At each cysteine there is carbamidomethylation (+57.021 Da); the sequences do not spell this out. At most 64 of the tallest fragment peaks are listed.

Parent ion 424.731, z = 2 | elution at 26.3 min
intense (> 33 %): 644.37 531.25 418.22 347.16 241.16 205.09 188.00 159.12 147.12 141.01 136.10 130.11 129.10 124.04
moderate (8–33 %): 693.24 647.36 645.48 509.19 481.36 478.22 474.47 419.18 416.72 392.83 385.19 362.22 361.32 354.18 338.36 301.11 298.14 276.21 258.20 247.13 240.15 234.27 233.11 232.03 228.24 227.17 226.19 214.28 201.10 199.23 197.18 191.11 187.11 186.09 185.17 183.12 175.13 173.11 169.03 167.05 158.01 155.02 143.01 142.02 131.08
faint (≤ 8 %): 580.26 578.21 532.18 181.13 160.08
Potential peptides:
- GM(+15.99)LLAAEK [confident]
Modifications: oxidation on M2; Chemical formula: C36H65N9O12S; Monoisotopic mass: 847.4473 Da; Intensity explained: 30%; Bond coverage: 6 of 7; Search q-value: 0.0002; Protein match: Enoyl-CoA hydratase (MSMEG_5639, A0R3Y5); Position in protein: 149-156; Neutral mass: 847.447 Da
Assigned peaks: 129.10 y1-H2O, 147.12 y1, 187.11 b2-H2O, 205.09 b2, 276.21 y2, 347.16 y3, 418.22 y4, 419.18 y4+i, 531.25 y5, 532.18 y5+i, 644.37 y6, 645.48 y6+i

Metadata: The analysed material came from Mycolicibacterium smegmatis. The sample: material: whole cells; medium: Middlebrook 7H9; time: mid-exponential phase (OD600 0.8); genotype: nagA deletion mutant. Proteolytic enzyme: trypsin. What were the spectra measured on? Orbitrap Fusion. Fragment masses are of low resolution, good to about 0.5 m/z.